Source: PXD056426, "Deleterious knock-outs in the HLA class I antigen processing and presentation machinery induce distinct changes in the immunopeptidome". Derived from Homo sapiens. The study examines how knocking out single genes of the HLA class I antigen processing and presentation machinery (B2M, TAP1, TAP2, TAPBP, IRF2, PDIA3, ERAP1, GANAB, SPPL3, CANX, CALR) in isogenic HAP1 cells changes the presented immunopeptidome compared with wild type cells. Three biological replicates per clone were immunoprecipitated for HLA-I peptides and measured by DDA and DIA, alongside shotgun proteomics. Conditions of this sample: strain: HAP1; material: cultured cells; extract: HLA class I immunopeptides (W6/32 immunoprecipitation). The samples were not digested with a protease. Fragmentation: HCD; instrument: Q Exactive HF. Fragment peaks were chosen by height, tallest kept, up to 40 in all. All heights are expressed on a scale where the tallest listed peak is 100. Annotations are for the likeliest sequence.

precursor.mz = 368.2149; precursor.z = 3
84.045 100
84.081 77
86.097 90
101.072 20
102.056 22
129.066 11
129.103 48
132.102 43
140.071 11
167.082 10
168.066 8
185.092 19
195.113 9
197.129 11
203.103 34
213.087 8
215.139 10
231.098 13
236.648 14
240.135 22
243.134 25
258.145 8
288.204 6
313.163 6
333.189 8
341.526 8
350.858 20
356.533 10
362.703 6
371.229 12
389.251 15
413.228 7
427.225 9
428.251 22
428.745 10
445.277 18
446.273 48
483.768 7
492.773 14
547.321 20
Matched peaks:
- y1 +L, 132.102
- y2 +R, 288.204
- y3 +T, 389.251
- y4 +G, 446.273
- y5 +T, 547.321
- b2 +KE, 258.145
- b3 +L, 371.229
- b4 +G, 428.251
- b2-H2O, 240.135
- immonium E-H2O, 84.045
- immonium K-NH3, 84.081
- immonium L/I, 86.097
- immonium Q, 101.072
- immonium E, 102.056
Shortlist: {"KELGQTGTRL": 0.99}
Modifications: none
Precursor error: +7.8 ppm
Share of listed intensity explained: 59%
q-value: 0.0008
Organism: Homo sapiens
Order not fixed by the main ion series: K1-E2